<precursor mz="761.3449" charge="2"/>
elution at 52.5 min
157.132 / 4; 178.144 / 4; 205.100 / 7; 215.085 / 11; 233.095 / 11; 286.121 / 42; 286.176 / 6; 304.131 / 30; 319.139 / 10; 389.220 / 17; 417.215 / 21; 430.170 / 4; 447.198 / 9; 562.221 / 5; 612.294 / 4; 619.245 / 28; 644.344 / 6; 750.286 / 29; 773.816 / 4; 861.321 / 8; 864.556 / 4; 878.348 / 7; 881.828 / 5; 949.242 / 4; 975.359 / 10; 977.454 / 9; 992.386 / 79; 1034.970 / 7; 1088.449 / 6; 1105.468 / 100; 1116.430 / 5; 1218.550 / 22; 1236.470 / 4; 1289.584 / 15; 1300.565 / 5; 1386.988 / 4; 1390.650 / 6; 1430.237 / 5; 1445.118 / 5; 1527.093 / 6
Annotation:
319.139	y2+ +HY
447.198	y3+ +Q
562.221	y4+ +D
619.245	y5+ +G
750.286	y6+ +M
878.348	y7+ +Q
992.386	y8+ +N
1105.468	y9+ +L
1218.550	y10+ +I
1289.584	y11+ +A
1390.650	y12+ +T
233.095	b2+ +MT
304.131	b3+ +A
417.215	b4+ +I
644.344	b6+ +LN
430.170	y3-NH3+
861.321	y7-NH3+
975.359	y8-NH3+
1088.449	y9-NH3+
215.085	b2-H2O+
286.121	b3-H2O+
205.100	a2+
389.220	a4+
286.176	internal TAI
First choice: MTAILNQMGDQHY (confidence 99%)
Precursor error: +0.0 ppm; Matched intensity: 86%; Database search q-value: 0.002; Species: Homo sapiens; Observed mass: 1520.675 Da; Order not fixed by the main ion series: H12-Y13

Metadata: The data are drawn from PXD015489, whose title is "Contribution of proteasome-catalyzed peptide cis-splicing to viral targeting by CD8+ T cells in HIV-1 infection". Species sampled: Homo sapiens. No protease step here; the peptides were measured undigested. The data come from Orbitrap Fusion Lumos.